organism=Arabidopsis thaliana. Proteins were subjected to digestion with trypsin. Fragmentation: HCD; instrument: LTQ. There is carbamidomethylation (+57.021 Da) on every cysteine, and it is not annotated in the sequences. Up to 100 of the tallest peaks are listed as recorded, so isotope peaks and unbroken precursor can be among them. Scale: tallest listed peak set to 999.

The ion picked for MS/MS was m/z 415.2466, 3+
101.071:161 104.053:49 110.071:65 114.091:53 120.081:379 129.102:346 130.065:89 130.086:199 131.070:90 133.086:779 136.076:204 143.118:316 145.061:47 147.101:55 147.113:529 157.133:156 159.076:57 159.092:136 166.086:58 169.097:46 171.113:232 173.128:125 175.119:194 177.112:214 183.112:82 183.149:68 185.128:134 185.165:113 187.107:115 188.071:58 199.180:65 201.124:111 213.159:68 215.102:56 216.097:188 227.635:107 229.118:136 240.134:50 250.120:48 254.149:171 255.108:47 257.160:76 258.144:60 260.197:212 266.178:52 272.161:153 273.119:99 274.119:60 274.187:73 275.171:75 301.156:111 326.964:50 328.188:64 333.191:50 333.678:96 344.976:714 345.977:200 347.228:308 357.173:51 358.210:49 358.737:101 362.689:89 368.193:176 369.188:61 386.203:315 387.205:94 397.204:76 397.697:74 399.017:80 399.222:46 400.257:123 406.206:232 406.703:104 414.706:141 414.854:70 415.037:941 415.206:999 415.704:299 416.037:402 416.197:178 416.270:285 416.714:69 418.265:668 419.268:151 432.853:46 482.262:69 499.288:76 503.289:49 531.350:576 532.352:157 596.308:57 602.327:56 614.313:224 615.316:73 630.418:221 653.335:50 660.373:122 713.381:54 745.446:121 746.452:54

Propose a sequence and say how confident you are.
LGSQLDVLASIK
Conf.: 0.99

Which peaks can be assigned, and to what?
418.265 = y4, 531.350 = y5, 147.113 = y1, 129.102 = y1-H2O, 143.118 = a2, 386.203 = b4, 347.228 = y3, 171.113 = b2, 614.313 = b6, 630.418 = y6, 260.197 = y2, 130.086 = y1-NH3, 368.193 = b4-H2O, 254.149 = internal LAS-H2O, 101.071 = Q immonium, 532.352 = y5 isotope, 272.161 = internal LAS, 419.268 = y4 isotope, 400.257 = y4-H2O, 745.446 = y7, 201.124 = y4-NH3 2+, 273.119 = internal GSQ, 387.205 = b4 isotope, 499.288 = b5, 615.316 = b6 isotope, 482.262 = b5-NH3, 328.188 = internal LDV, 258.144 = b3, 596.308 = b6-H2O, 746.452 = y7 isotope, 713.381 = b7, 266.178 = y5 2+, 240.134 = b3-H2O, 358.210 = a4, 255.108 = internal GSQ-H2O, 399.222 = internal DVLA

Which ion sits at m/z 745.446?
The signal at m/z 745.446 corresponds to y7, namely the last 7 residues (DVLASIK), charge 1+.

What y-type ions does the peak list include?
y1, y2, y3, y4, y5, y6 and y7.